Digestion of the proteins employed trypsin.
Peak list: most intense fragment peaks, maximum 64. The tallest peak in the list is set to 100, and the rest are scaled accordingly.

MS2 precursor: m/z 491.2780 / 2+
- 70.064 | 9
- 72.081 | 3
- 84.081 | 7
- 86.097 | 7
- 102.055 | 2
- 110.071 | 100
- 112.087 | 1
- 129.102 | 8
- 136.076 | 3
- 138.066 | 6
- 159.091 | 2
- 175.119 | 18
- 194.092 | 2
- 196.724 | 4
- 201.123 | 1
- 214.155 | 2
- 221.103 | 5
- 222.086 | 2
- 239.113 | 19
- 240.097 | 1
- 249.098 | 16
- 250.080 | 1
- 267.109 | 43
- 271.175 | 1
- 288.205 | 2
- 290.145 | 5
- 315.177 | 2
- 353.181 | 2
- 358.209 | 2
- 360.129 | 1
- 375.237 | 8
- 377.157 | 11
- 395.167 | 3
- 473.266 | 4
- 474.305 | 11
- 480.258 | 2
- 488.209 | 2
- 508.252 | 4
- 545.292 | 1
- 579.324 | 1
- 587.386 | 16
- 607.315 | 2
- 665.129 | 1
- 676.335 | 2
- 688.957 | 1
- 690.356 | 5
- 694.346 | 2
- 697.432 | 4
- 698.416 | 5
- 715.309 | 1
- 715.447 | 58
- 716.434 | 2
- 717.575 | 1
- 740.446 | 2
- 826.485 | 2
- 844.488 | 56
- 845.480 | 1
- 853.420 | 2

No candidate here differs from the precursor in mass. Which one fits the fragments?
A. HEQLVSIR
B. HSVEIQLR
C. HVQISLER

A.

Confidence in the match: confident
Matched peaks: 72.081 -> immonium V | 86.097 -> immonium L/I | 102.055 -> immonium E | 110.071 -> immonium H | 112.087 -> immonium R-NH3 | 175.119 -> y1 | 201.123 -> int(SI) | 239.113 -> a2 | 249.098 -> b2-H2O | 267.109 -> b2 | 271.175 -> y2-NH3 | 288.205 -> y2 | 358.209 -> y3-NH3 | 375.237 -> y3 | 377.157 -> b3-H2O | 395.167 -> b3 | 474.305 -> y4 | 480.258 -> a4 | 508.252 -> b4 | 579.324 -> a5 | 587.386 -> y5 | 607.315 -> b5 | 676.335 -> b6-H2O | 694.346 -> b6 | 697.432 -> y6-H2O | 698.416 -> y6-NH3 | 715.447 -> y6 | 826.485 -> y7-H2O | 844.488 -> y7